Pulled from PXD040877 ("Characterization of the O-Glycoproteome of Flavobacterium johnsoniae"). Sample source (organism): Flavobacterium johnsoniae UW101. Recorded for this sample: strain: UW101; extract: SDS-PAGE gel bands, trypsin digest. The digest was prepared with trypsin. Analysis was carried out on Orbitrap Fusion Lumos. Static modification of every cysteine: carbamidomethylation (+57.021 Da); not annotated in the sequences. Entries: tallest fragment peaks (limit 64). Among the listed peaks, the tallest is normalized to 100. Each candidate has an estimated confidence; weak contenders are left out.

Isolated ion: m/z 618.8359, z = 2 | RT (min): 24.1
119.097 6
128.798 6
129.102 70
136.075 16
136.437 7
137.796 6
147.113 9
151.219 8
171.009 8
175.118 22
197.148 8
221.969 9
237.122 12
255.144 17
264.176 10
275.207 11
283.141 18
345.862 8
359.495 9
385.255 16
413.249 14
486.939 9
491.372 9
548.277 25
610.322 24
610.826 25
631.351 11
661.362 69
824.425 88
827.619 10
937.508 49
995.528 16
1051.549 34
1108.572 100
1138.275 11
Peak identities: 175.12 y1 | 548.28 y5 | 661.36 y6 | 824.43 y7 | 937.51 y8 | 1051.55 y9 | 1108.57 y10 | 413.25 b4 | 283.14 b3-NH3 | 385.26 a4 | 610.32 prec-NH3^2+ | 136.08 imm Y | 610.83 prec-NH3^2+ isotope
Candidate sequences:
#1 KGNLYLNTSAR | 0.99
Mods: none | Calculated mass: 1235.6622 Da | Explained intensity: 65% | Bonds covered: 7 of 10 | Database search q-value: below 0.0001 | Protein match: Candidate beta-glycosyltransferase Glycosyltransferase family 2 (Fjoh_0295, A5FN83) | Residues: 236-246 | Observed mass: 1235.657 Da